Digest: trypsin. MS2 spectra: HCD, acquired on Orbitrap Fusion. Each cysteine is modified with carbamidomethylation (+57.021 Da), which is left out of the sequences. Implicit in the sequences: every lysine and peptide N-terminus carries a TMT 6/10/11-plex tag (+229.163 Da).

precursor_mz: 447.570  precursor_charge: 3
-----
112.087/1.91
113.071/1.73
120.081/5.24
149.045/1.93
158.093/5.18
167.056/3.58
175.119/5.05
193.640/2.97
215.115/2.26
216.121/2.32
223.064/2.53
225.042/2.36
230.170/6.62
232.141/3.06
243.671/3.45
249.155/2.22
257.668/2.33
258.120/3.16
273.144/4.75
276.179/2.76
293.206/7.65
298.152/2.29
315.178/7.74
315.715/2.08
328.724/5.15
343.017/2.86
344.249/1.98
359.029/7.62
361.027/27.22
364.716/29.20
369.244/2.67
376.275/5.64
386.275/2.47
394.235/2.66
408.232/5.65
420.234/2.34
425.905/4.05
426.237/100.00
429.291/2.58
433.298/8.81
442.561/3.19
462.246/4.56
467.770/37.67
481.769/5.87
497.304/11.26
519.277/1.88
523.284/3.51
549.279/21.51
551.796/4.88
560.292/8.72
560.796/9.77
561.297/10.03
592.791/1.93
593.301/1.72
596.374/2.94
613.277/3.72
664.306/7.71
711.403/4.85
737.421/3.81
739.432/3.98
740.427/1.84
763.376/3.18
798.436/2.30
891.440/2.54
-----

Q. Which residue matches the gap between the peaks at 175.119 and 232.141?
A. With a residue mass of 57.021, glycine (G) matches the gap of 57.022.

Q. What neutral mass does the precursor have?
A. 1339.688 Da. Working: subtract the proton mass 1.00728 from the m/z, then multiply by 3.

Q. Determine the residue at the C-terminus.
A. Arginine, symbol R.

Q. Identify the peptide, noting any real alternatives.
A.
- RQVDSFM(ox)GR | 99%

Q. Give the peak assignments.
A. Imm-R-NH3 at 112.087 | Imm-F at 120.081 | y1-NH3 at 158.093 | y1 at 175.119 | b1++ at 193.640 | y2-NH3 at 215.115 | cleaved tag at 230.170 | y2 at 232.141 | b2-NH3++ at 249.155 | b2++ at 257.668 | y3-CH4SO at 315.178 | b4++ at 364.716 | b1 at 386.275 | b5++ at 408.232 | p-CH4SO+++ at 426.237 | y4-CH4SO at 462.246 | b6++ at 481.769 | b2-NH3 at 497.304 | y5-CH4SO at 549.279 | b3-NH3 at 596.374 | y5 at 613.277 | y6-CH4SO at 664.306 | b4-NH3 at 711.403 | y7-CH4SO at 763.376 | b5-NH3 at 798.436